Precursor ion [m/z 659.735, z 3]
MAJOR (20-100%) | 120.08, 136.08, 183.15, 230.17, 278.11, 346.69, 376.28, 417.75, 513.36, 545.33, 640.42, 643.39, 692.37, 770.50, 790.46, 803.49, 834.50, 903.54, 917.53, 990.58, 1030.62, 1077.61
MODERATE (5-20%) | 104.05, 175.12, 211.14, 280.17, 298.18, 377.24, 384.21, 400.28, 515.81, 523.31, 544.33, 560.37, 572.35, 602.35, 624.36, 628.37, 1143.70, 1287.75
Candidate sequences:
#1 [TMT6plex]-LSPIYNLIPLTM[Oxidation]K[TMT6plex], probability 99%
Elemental formula: C87[13C]8H159N17[15N]2O23S; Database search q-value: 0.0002; From protein: Complement component C9 (C9, Q62930); Position in protein: 482-494; Organism: Rattus norvegicus; Residues whose order the peaks leave open: L1-I4, P9-L10
Fragment ions: 376.28 (y1); 523.31 (y2); 624.36 (y3); 834.50 (y5); 417.75 (y5++); 640.42 (b4); 803.49 (b5); 917.53 (b6); 1030.62 (b7); 1143.70 (b8); 560.37 (y3-CH4SO); 770.50 (y5-CH4SO); 280.17 (SPI-H2O internal); 298.18 (SPI internal); 104.05 (Imm-M); 136.08 (Imm-Y); 230.17 (cleaved tag)

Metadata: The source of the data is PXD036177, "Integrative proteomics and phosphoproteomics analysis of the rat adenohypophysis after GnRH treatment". Sample origin: Rattus norvegicus. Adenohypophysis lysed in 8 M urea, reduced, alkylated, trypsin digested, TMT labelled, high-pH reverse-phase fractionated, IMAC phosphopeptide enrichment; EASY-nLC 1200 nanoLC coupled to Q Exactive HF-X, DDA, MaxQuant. Experimental condition: material: adenohypophysis; multiplexed conditions: negative control and GnRH (gonadorelin) treated. Protease used: trypsin. Fragment ions were generated by HCD.